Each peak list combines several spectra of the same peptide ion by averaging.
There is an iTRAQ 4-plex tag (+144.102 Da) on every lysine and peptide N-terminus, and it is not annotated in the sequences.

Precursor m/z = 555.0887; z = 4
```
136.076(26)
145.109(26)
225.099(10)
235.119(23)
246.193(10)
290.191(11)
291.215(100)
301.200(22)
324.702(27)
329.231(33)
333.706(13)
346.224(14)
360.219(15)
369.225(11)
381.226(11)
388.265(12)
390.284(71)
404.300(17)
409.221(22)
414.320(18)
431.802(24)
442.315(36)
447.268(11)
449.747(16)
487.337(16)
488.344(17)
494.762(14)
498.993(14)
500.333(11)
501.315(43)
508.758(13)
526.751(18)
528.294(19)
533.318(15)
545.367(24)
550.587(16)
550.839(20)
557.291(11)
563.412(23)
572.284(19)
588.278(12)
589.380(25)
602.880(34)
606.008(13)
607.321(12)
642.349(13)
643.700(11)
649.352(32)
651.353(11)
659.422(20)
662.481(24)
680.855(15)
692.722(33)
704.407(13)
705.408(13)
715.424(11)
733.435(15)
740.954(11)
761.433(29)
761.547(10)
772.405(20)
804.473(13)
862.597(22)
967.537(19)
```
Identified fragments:
291.215,y1
563.412,y2
662.481,y3
761.547,y4
862.597,y5
431.802,y5^2
488.344,y6^2
545.367,y7^2
602.880,y8^2
659.422,y9^2
740.954,y10^2
329.231,b2
442.315,b3
290.191,b4^2
333.706,b5^2
369.225,b6^2
324.702,b5-H2O^2
360.219,b6-H2O^2
414.320,a3
550.587,prec-H2O^4
225.099,int. HS
409.221,int. LHSA
136.076,immonium Y
145.109,tag ion
550.839,prec-H2O^4 13C
Top candidate: ALLHSAYLDNITVVKK
ID confidence: almost certain
Chemical formula: C94[13C]9H173N24[15N]3O26
Calculated monoisotopic mass: 2216.3258 Da
Explained intensity: 46%
Order not fixed by the main ion series: A1-L2

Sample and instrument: Taxon: Plasmodium falciparum. The peptide ions were fragmented by HCD.